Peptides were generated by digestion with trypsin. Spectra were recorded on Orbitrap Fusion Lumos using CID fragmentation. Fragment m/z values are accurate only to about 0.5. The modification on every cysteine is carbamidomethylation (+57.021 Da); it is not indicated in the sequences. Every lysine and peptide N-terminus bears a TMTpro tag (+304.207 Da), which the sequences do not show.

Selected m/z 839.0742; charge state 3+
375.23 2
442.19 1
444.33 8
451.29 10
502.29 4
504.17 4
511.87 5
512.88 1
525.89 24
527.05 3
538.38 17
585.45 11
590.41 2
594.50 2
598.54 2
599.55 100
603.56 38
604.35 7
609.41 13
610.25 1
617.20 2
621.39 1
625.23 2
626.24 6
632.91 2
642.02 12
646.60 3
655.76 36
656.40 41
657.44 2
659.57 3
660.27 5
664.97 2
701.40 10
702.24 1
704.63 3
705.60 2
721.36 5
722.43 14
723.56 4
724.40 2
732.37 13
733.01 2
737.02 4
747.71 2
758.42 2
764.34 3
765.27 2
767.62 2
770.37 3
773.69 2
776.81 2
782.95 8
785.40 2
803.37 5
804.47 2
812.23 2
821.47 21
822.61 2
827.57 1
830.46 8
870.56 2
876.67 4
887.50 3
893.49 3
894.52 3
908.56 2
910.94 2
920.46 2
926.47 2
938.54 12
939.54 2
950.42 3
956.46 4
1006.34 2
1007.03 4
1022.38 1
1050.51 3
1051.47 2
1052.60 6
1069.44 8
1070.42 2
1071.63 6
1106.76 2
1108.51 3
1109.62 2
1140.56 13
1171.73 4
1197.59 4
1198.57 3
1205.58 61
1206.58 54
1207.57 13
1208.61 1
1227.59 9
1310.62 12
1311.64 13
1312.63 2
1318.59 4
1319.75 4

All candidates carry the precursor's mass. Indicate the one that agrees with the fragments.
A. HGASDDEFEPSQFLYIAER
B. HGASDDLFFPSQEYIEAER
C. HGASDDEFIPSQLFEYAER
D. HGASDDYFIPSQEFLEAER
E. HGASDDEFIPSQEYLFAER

D
Count of matched b and y ions: 9 for A, 11 for B, 7 for C, 28 for D and 6 for E.

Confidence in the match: near certain, 99%
Identified fragments: b(8)²⁺ = 599.55; y(10) = 1205.58; y(10) iso1 = 1206.58; y(10)²⁺ = 603.56; b(9)²⁺ = 655.76; b(7)²⁺ = 525.89; b(9) = 1310.62; y(4) = 504.17; b(8) = 1197.59; y(11) = 1318.59; y(6) = 764.34; y(7) = 893.49; b(6) = 887.50; b(8) iso1 = 1198.57; y(9) = 1108.51; b(7) = 1050.51; y(5) = 617.20; y(6) iso1 = 765.27; y(9) iso1 = 1109.62; b(7) iso1 = 1051.47